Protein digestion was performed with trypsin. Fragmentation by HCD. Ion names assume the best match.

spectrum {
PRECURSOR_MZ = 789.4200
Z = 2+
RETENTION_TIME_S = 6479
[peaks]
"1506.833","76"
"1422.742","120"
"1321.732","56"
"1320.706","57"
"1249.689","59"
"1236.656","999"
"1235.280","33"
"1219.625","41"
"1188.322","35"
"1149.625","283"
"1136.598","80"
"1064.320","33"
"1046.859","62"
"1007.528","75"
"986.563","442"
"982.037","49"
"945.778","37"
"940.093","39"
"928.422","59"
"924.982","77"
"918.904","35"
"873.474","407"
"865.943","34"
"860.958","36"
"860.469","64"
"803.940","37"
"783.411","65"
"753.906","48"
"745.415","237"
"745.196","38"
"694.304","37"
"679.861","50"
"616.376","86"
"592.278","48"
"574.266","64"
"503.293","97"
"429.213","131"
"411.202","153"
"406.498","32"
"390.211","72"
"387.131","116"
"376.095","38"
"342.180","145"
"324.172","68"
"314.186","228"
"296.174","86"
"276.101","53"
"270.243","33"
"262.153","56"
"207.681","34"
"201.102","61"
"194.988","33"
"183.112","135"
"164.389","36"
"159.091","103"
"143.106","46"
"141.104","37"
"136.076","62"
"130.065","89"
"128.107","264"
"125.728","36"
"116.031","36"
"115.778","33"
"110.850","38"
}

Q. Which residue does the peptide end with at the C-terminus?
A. That is arginine (R).

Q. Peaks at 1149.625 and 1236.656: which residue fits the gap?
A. The match is serine (S): gap 87.031, residue mass 87.032.

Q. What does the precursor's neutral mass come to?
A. Neutral mass: 1576.825 Da; formula: (m/z − 1.00728) × 2.

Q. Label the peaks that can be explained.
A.
262.15 y2
390.21 y3
503.29 y4
616.38 y5
745.42 y6
873.47 y7
986.56 y8
1149.63 y9
1236.66 y10
1422.74 y11
342.18 b2
429.21 b3
592.28 b4
1219.63 y10-NH3
324.17 b2-H2O
411.20 b3-H2O
574.27 b4-H2O
128.11 a1
314.19 a2
136.08 imm Y
159.09 imm W

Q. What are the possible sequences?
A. (ac)-LWSYLQELLQSR
Match confidence: confident